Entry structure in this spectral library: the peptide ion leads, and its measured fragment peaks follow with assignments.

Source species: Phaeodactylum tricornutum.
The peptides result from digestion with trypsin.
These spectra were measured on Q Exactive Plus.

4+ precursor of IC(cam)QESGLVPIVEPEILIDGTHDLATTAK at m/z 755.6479
add_peak(211.143, 100) = int PI
add_peak(227.102, 45) = int EP
add_peak(229.117, 13) = int VE
add_peak(276.170, 30)
add_peak(289.096, 19) = int C(cam)Q
add_peak(310.211, 43) = int LVP
add_peak(340.186, 47) = int PEI
add_peak(411.260, 13)
add_peak(418.136, 20) = int C(cam)QE
add_peak(420.244, 14) = y4+
add_peak(439.254, 54) = int PIVE
add_peak(453.270, 26) = int PEIL
add_peak(472.286, 23)
add_peak(498.217, 14)
add_peak(529.308, 18)
add_peak(604.365, 15) = y6+
add_peak(647.275, 14)
add_peak(657.261, 14) = b6-H2O+
add_peak(658.250, 16) = b6-NH3+
add_peak(675.274, 55) = b6+
add_peak(681.383, 21) = int PEILID
add_peak(719.393, 14) = y7+
add_peak(734.902, 15) = y14++
add_peak(760.363, 16) = a7+
add_peak(771.339, 13) = b7-NH3+
add_peak(774.343, 14)
add_peak(778.435, 14)
add_peak(788.357, 49) = b7+
add_peak(847.949, 66) = y16++
add_peak(856.450, 18) = y8+
add_peak(887.425, 24) = b8+
add_peak(903.467, 14) = y17-H2O++
add_peak(912.473, 14) = y17++
add_peak(962.005, 22) = y18++
add_peak(1014.521, 47) = y10+
add_peak(1067.079, 17) = y20++
add_peak(1129.546, 58) = y11+
add_peak(1242.631, 47) = y12+
add_peak(1355.714, 38) = y13+
add_peak(1694.895, 39) = y16+
How sure: 99%

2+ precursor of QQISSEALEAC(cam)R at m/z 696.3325
add_peak(101.071, 28) = a1+
add_peak(102.055, 7) = imm(E)
add_peak(110.072, 14)
add_peak(120.081, 14)
add_peak(128.081, 16)
add_peak(129.066, 22)
add_peak(129.102, 32)
add_peak(130.086, 9)
add_peak(136.075, 16)
add_peak(146.092, 27)
add_peak(147.113, 11)
add_peak(158.092, 25) = y1-NH3+
add_peak(173.128, 11) = int IS-CO
add_peak(175.119, 34) = y1+
add_peak(201.122, 11) = int IS
add_peak(211.119, 18)
add_peak(212.102, 13)
add_peak(239.113, 62) = b2-H2O+
add_peak(240.097, 51) = b2-NH3+
add_peak(243.131, 8) = int LE
add_peak(257.124, 34) = b2+
add_peak(321.155, 10)
add_peak(325.185, 18)
add_peak(335.146, 8) = y2+
add_peak(352.197, 15) = b3-H2O+
add_peak(353.180, 24) = b3-NH3+
add_peak(370.208, 9) = b3+
add_peak(406.185, 30) = y3+
add_peak(440.213, 14) = b4-NH3+
add_peak(535.227, 25) = y4+
add_peak(600.308, 9)
add_peak(648.311, 23) = y5+
add_peak(678.813, 18)
add_peak(687.326, 55) = p-H2O++
add_peak(719.348, 41) = y6+
add_peak(848.391, 23) = y7+
add_peak(935.422, 44) = y8+
add_peak(1022.454, 100) = y9+
add_peak(1043.544, 11)
add_peak(1135.538, 64) = y10+
How sure: 99%